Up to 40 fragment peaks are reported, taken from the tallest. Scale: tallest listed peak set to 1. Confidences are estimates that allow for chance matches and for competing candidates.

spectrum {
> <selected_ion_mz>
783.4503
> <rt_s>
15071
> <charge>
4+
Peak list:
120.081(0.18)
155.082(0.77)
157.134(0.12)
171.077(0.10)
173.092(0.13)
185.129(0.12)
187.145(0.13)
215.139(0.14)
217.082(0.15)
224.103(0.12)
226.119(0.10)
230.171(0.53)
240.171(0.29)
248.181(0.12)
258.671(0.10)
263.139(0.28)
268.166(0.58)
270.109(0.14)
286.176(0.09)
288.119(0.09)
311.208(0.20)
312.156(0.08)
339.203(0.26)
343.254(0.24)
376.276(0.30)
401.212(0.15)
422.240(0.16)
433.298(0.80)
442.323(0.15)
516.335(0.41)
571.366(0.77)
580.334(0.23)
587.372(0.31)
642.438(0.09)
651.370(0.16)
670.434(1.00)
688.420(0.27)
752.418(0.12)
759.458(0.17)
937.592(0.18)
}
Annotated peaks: 376.276 y1 +K[+229.1629], 433.298 y2 +G, 580.334 y3 +M[+15.9949], 651.370 y4 +A, 752.418 y5 +T, 343.254 b1 +[+229.1629]-L, 442.323 b2 +V, 571.366 b3 +E, 670.434 b4 +V, 937.592 b7 +IPG, 516.335 y3-CH4SO, 587.372 y4-CH4SO, 688.420 y5-CH4SO, 759.458 y6-CH4SO, 642.438 a4, 268.166 internal-IPG, 270.109 internal-SEA-H2O, 286.176 internal-LAT, 288.119 internal-SEA, 339.203 internal-PGLA, 230.171 cleaved tag
Top hit: [+229.1629]-LVEVIPGLATSEATLADTLALATAM[+15.9949]GK[+229.1629] [0.90]
Modified residues: a TMT 6/10/11-plex tag on the N-terminus, oxidation on M25 and a TMT 6/10/11-plex tag on K27 | Chemical formula: C133[13C]8H242N30[15N]2O44S | Monoisotopic mass: 3129.7612 Da | Precursor mass error: +3.5 ppm | Share of listed intensity explained: 67% | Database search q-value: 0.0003 | Precursor neutral mass: 3129.772 Da | Residues whose order the peaks leave open: I5-G7, L8-A22

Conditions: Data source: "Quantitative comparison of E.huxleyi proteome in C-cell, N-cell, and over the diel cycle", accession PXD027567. The sample material stems from Emiliania huxleyi. Cells sonicated in SDS buffer, FASP/on-filter tryptic digest, TMT labelling, C18 desalting; nanoLC (EASY-nLC 1000, C18, 4 h gradient) on Q Exactive HF. enzyme=trypsin. Run on Q Exactive HF, fragmented with HCD.